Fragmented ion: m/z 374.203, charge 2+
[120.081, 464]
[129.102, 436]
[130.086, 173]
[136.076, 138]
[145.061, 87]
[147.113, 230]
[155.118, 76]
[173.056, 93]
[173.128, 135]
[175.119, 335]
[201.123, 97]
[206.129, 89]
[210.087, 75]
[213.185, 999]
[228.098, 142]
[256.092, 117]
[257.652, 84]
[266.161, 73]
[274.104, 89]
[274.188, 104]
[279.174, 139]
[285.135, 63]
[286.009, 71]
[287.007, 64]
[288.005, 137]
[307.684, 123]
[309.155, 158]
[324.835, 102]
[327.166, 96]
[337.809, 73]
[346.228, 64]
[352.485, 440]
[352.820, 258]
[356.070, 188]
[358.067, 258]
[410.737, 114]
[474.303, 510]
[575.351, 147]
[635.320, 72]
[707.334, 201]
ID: DGTVTVR
Conf.: 90%
Chemical formula: C30H54N10O12
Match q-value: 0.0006
Neutral mass: 746.391 Da
Stretches of unproven order: D1-G2, V4-T5
Assigned peaks: 145.061 a2+ | 173.056 b2+ | 175.119 y1+ | 256.092 b3-H2O+ | 274.104 b3+ | 274.188 y2+ | 279.174 y5-H2O++ | 307.684 y6-H2O++ | 474.303 y4+ | 575.351 y5+

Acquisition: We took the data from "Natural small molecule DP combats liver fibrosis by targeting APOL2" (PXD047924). This one is from Homo sapiens. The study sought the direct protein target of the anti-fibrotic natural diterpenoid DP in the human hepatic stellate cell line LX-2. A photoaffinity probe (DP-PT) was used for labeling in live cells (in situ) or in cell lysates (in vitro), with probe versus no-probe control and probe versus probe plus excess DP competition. The sample: strain: LX-2; material: hepatic stellate cell lysate (in vitro labeling); comparison: 10 µM DP-PT probe versus 10 µM DP-PT probe plus 50 µM DP. Digestion: trypsin. MS/MS on Q Exactive, fragmentation by HCD.